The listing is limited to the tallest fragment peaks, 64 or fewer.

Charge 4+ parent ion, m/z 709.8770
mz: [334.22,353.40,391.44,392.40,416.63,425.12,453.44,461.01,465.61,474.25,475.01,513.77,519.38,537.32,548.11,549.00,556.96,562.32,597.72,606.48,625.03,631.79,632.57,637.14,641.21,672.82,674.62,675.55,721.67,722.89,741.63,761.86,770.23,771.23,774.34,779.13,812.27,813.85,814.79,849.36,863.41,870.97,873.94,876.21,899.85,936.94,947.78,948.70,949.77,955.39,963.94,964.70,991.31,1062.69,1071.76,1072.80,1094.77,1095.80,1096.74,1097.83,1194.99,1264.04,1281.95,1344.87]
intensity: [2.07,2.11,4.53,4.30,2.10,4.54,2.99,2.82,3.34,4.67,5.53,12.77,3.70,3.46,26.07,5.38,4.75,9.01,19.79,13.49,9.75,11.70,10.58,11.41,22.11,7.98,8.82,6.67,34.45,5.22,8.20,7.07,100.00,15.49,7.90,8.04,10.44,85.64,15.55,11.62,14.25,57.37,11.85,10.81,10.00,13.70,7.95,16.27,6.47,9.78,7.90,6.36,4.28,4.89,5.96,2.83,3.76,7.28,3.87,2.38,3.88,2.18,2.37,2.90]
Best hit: QVAVRPQSVFVSPPPK[+57.0215]DNNLSC[+57.0215]ALR
Certainty: 60%
Other candidates: QVAVRPQSVFVSPPPKD[+57.0215]NNLSC[+57.0215]ALR - 30%; something unlisted - 10%
The peaks do not settle the modification site.
Protein's organism: Homo sapiens
Precursor neutral mass: 2835.479 Da
Matched peaks (first sequence):
513.77  y13^3+
519.38  y4
537.32  b5-17
556.96  b10^2+
606.48  y5 or b11^2+
641.21  b12-18^2+ or b12-17^2+
672.82  y11^2+
721.67  y12^2+
770.23  y13^2+
813.85  y14^2+ or y21^3+
849.36  b8-17
863.41  y15^2+
1062.69  y9
1344.87  y11

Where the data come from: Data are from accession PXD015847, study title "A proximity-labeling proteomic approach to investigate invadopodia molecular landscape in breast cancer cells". The analysed material came from Homo sapiens. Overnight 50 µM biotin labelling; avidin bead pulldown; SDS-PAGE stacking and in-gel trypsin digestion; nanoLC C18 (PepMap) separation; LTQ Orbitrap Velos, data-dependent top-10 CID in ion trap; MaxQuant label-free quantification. Conditions of this sample: strain: MDA-MB-231; material: cells; extract: avidin pulldown of biotinylated proteins. Proteolysis was carried out with trypsin. These spectra were measured on LTQ Orbitrap Velos. Fragments were measured at unit resolution, so match them within 0.5 m/z.